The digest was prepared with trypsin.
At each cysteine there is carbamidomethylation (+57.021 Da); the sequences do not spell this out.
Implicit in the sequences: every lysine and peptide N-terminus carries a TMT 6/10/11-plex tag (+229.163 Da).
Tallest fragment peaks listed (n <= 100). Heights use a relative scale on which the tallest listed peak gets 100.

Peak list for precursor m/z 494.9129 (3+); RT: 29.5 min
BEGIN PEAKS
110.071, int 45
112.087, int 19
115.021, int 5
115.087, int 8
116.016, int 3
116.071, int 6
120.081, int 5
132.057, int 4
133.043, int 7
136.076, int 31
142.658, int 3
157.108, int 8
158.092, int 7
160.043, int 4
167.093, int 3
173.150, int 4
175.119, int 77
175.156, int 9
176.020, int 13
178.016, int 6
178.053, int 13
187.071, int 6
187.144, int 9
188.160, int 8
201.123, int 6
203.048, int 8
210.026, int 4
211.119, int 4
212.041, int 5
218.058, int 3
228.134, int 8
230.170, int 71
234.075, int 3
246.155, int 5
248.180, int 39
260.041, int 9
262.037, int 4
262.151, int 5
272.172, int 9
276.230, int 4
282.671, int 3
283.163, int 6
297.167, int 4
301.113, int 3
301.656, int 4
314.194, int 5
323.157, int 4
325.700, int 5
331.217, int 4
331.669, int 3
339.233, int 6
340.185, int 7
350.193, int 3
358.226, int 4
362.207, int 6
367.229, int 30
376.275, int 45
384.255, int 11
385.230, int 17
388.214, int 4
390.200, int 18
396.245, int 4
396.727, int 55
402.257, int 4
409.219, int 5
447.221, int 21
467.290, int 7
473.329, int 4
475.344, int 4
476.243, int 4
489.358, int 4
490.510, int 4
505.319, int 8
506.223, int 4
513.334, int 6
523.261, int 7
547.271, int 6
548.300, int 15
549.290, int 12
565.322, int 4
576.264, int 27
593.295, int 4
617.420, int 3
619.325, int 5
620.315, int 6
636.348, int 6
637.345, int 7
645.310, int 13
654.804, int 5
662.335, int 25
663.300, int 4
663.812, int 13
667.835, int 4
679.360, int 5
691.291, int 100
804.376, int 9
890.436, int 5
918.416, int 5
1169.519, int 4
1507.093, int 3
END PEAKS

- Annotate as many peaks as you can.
  175.119 (y1) | 331.217 (y2) | 402.257 (y3) | 565.322 (y4) | 283.163 (y4^2) | 679.360 (y5) | 340.185 (y5^2) | 396.727 (y6^2) | 547.271 (y9^2) | 390.200 (b1) | 447.221 (b2) | 576.264 (b3) | 691.291 (b4) | 804.376 (b5) | 918.416 (b6) | 157.108 (y1-H2O) | 158.092 (y1-NH3) | 314.194 (y2-NH3) | 385.230 (y3-NH3) | 662.335 (y5-NH3) | 331.669 (y5-NH3^2) | 388.214 (y6-NH3^2) | 362.207 (a1) | 663.300 (a4) | 187.071 (int(GE)) | 228.134 (int(LN)) | 506.223 (int(DLNY)) | 112.087 (R-NH3 immonium) | 133.043 (C(cam) immonium) | 136.076 (Y immonium) | 230.170 (whole tag)

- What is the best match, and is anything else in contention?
  CGEDLNYARR
Estimated confidence: probable
Next best: none in contention